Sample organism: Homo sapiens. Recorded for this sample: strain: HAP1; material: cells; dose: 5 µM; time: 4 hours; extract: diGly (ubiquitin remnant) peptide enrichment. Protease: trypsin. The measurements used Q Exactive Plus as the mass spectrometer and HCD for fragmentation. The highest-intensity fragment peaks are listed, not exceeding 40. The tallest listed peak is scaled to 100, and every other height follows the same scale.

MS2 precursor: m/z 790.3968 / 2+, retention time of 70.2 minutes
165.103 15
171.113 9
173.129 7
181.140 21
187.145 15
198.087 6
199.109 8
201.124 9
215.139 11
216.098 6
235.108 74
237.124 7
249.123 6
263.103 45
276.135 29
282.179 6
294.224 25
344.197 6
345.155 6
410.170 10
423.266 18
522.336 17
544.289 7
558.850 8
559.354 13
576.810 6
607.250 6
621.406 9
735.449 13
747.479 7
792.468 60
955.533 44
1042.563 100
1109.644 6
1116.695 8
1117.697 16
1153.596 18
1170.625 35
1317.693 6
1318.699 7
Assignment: DFFQSYGNVVELR[Label:13C(6)] - 0.99
PTMs: a heavy SILAC label on R13
Elemental formula: C66[13C]6H104N18O22
Error: +1.1 ppm
Share of listed intensity explained: 77%
Bond coverage: 11 of 12
Protein match: Ras GTPase-activating protein-binding protein 1 (G3BP1, Q13283)
Residues: 358-370
Neutral mass: 1578.779 Da
Order not fixed by the main ion series: D1-F2
Peak labels:
- y1, 181.14
- internal-QS-H2O, 198.09
- internal-QS, 216.10
- a2, 235.11
- b2, 263.10
- internal-FQ, 276.14
- y2, 294.22
- b3, 410.17
- y3, 423.27
- y4, 522.34
- y10-H2O++, 576.81
- b5-H2O, 607.25
- y5, 621.41
- y6, 735.45
- y7, 792.47
- y8, 955.53
- y9, 1042.56
- y10-NH3, 1153.60
- y10, 1170.63
- y11, 1317.69
- y11 iso1, 1318.70